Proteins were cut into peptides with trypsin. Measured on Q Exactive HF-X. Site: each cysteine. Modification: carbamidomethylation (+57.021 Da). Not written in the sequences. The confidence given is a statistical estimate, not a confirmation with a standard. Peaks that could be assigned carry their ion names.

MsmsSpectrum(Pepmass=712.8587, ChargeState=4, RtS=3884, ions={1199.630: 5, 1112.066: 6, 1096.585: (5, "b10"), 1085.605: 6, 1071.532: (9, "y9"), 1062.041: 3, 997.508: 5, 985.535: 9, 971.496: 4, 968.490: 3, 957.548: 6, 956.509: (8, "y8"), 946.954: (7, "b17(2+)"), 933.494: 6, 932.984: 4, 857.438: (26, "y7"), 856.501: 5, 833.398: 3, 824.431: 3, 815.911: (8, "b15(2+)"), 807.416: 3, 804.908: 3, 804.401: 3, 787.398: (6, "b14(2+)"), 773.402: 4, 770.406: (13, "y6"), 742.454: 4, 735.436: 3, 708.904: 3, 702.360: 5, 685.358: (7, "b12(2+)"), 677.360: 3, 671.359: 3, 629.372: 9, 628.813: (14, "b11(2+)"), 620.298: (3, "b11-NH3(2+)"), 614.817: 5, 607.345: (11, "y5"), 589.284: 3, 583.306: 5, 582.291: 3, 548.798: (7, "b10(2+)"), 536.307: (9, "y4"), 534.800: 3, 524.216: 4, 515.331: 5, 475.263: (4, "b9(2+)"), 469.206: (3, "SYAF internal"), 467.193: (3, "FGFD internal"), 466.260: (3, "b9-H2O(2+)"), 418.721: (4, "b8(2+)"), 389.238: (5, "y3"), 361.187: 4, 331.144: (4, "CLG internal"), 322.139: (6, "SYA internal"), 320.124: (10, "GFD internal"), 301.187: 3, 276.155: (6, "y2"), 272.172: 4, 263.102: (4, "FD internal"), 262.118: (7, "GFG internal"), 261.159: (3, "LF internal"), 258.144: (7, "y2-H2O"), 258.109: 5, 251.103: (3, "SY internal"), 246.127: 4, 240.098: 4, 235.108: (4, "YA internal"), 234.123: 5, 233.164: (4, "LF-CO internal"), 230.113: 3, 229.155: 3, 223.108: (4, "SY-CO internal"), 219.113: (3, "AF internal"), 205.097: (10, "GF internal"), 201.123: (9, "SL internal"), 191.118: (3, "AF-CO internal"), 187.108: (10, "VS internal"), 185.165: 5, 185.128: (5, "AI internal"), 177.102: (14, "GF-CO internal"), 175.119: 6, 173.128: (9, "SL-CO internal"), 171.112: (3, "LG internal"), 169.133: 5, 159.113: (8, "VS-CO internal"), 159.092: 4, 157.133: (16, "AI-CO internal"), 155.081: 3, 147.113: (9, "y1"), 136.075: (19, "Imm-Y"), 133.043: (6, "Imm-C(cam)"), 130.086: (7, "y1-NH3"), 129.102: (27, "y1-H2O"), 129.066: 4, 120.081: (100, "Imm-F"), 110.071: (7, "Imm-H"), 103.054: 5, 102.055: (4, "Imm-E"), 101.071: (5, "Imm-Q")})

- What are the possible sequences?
  KAINGQHSLFCLGFGFDVSYAFLEK
Reliability: near certain